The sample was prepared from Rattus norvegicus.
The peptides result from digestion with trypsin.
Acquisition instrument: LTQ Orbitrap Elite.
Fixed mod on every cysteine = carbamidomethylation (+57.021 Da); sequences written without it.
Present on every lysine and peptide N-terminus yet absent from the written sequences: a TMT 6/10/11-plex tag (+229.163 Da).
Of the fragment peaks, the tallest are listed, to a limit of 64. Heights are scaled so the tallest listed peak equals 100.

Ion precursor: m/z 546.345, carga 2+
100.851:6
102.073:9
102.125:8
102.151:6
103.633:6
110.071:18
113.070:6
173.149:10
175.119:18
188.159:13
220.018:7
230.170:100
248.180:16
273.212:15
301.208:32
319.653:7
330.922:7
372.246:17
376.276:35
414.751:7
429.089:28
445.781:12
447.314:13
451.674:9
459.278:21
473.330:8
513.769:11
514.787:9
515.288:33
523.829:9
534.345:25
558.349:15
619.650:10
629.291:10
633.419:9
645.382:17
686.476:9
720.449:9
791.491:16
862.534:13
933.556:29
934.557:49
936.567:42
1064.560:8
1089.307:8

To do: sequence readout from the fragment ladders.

Precursor m/z = 546.345, charge = 2+, neutral mass = 1090.675 Da.

The y-ion series, read from the C-terminus, with a start of 19.018 (water plus a proton):
y1 376.276: +357.258 = K(+229.16)
y2 447.314: +71.038 = A
y3 534.345: +87.031 = S
y4 633.419: +99.074 = V
y5 720.449: +87.030 = S
y6 791.491: +71.042 = A
Interval from the last y ion to the full peptide (MH+): 300.19 = A with the terminal +229.16

Start at 1.007 (a proton) and follow the b series from the N-terminus:
b1 301.208: +300.201 = A with the terminal +229.16
b2 372.246: +71.038 = A
b3 459.278: +87.032 = S
b4 558.349: +99.071 = V
b5 645.382: +87.033 = S
End of the b ladder to MH+ - H2O: 428.29 = possibly A + K(+229.16) (order not shown)

Record: peptide AASVSAK, matched; mass 1090.675 Da, calculated.

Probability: 99%
Peaks accounted for: 230.17 tag ion; 273.21 a1; 301.21 b1; 372.25 b2; 376.28 y1; 447.31 y2; 459.28 b3; 534.35 y3; 558.35 b4; 633.42 y4; 645.38 b5; 720.45 y5; 791.49 y6